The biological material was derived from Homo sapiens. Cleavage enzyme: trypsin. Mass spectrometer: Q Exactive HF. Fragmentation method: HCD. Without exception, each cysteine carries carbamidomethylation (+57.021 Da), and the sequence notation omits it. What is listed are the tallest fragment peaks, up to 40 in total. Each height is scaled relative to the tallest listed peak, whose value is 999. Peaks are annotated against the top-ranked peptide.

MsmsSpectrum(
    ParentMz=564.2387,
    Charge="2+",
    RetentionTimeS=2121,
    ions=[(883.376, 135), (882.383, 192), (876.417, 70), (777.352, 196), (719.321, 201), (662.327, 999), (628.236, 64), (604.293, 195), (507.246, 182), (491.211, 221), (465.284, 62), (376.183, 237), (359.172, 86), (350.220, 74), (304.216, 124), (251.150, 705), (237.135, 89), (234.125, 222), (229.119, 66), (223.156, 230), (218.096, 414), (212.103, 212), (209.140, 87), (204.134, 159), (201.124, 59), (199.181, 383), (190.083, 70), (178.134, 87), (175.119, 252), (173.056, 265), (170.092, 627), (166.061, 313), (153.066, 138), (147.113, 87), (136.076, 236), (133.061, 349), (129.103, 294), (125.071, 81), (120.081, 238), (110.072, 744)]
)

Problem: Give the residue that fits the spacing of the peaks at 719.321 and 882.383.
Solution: Gap of 163.062 observed, consistent with residue mass 163.063 for tyrosine (Y).

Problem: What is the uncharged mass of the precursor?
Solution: It comes to 1126.463 Da, via (m/z − 1.00728) × 2.

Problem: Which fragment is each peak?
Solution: y_1 +K (147.113); y_2 +G (204.134); y_4 +GD (376.183); y_5 +D (491.211); y_6 +L (604.293); y_7 +D (719.321); y_8 +Y (882.383); y_1-18 (129.103); a_2 (218.096); imm Y (136.076)

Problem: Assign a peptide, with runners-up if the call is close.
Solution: NMYDLDGDGK
Reliability: confident
Also possible: none found